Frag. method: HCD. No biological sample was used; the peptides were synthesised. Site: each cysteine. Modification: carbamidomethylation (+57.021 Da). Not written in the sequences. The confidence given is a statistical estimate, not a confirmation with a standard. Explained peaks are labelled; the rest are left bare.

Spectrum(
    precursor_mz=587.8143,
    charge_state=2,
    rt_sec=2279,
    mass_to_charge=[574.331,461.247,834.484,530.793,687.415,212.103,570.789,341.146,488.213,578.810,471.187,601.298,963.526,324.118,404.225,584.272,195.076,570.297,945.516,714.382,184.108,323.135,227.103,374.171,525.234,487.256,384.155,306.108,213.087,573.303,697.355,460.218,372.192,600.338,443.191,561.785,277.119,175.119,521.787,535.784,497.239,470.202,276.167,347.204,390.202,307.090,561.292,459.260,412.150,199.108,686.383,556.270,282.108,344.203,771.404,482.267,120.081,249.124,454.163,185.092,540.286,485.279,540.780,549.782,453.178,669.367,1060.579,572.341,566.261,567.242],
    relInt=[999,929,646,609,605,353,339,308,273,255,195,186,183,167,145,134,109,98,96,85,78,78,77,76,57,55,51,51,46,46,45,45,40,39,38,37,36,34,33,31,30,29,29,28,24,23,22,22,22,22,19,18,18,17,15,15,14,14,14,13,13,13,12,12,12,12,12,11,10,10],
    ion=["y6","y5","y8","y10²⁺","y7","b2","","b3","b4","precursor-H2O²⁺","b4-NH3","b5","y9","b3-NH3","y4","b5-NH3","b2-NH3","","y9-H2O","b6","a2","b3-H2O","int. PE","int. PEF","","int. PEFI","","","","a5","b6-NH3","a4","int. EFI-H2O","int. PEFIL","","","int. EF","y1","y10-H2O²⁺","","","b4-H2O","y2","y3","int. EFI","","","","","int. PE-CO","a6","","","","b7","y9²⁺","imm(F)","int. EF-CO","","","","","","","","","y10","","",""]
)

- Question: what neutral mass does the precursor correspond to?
  1173.614 Da, which is the difference m/z − 1.00728 multiplied by 2.

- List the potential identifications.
  NPEFILGGATR, high, 99%

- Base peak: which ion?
  m/z 574.331: y6, the last 6 residues (LGGATR), charge 1+.